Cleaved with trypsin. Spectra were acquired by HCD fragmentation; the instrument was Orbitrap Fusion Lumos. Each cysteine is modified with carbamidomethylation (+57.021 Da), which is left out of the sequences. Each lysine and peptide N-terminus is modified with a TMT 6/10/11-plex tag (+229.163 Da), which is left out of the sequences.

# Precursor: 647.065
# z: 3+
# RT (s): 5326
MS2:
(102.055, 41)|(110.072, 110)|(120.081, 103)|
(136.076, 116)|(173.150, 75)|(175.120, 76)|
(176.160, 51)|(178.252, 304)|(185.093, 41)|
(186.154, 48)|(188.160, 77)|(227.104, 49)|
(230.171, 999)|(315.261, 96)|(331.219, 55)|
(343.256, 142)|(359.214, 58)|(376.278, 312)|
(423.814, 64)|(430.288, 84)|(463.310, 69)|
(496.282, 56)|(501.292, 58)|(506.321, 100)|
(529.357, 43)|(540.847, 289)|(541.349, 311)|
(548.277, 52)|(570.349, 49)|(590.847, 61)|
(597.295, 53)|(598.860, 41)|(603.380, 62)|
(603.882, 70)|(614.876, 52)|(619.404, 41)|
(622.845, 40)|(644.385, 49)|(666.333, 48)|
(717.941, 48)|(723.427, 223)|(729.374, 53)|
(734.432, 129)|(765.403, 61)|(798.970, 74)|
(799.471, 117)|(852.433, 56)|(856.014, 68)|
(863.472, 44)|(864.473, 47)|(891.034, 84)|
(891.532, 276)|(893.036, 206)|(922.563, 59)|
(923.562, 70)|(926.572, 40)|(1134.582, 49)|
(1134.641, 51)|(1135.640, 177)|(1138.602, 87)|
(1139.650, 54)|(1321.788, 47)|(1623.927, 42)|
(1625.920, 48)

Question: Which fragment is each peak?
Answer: 376.278 y1; 423.814 y3++; 603.380 y6++; 798.970 y9++; 343.256 b1; 506.321 b2; 619.404 b3; 734.432 b4; 863.472 b5; 315.261 a1; 102.055 imm(E); 136.076 imm(Y); 230.171 tag ion; 603.882 y6++ isotope; 799.471 y9++ isotope; 864.473 b5 isotope

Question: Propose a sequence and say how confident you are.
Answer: LYLDETELKK, probability 99%

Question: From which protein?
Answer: Flagellar hook-associated protein 2 (Dhaf_4166, B8FTT2), residues 389 to 398.

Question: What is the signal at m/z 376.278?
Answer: Peak m/z 376.278 -> y1: the last residue (K), charge 1+.